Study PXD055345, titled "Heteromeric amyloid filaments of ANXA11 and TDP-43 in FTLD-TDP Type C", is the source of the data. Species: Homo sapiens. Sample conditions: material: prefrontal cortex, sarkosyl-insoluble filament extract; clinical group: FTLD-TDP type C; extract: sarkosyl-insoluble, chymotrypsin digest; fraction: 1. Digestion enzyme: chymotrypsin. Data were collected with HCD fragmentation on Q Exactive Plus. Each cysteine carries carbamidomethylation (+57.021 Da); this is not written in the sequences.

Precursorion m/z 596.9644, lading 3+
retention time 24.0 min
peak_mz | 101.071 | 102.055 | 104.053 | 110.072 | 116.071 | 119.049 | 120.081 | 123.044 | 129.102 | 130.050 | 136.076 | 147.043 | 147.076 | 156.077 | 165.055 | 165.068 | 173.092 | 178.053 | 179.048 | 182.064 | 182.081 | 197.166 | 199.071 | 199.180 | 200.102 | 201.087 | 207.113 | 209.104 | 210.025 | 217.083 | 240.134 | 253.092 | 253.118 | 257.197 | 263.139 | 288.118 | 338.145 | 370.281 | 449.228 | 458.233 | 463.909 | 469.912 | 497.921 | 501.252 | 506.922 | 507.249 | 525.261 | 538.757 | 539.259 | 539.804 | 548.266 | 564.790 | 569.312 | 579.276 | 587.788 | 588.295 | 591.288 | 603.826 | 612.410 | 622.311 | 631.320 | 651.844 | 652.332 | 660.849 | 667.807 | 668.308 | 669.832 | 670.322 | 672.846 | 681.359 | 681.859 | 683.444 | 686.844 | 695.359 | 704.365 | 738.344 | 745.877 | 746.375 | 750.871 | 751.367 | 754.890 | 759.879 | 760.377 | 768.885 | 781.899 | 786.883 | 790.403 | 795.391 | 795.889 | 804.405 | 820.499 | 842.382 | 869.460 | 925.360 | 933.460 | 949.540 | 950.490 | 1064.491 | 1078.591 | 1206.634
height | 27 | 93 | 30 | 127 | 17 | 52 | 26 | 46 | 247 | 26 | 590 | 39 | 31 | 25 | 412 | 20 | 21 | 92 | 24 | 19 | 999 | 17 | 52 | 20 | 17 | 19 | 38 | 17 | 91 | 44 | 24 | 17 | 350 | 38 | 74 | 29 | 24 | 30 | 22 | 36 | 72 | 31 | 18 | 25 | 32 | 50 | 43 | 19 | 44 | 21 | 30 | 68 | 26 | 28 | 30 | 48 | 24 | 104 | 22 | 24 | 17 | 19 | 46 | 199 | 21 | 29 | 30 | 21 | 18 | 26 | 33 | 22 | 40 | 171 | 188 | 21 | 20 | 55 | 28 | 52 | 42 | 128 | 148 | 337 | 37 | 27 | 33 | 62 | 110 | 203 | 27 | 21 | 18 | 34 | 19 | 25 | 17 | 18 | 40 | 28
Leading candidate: KKLLEAHEEQNSEAY
Estimated confidence: firm, 99%
Mods: none | Precursor error: +1.3 ppm | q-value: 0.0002 | Organism: Homo sapiens | Observed mass: 1787.871 Da
Ions assigned: 101.07 is immonium Q; 102.06 is immonium E; 110.07 is immonium H; 129.10 is b2++; 136.08 is immonium Y; 173.09 is int(EA-CO); 182.08 is y1; 199.07 is int(SE-H2O); 201.09 is int(EA); 209.10 is int(AH); 217.08 is int(SE); 253.12 is y2; 257.20 is b2; 288.12 is int(SEA); 338.15 is int(EAH); 370.28 is b3; 591.29 is precursor-NH3+++; 603.83 is b10++; 612.41 is b5; 651.84 is b11-H2O++; 652.33 is b11-NH3++; 660.85 is b11++; 683.44 is b6; 695.36 is b12-H2O++; 704.37 is b12++; 759.88 is b13-H2O++; 760.38 is b13-NH3++; 768.89 is b13++; 795.39 is b14-H2O++; 795.89 is b14-NH3++; 804.41 is b14++; 820.50 is b7; 949.54 is b8; 1078.59 is b9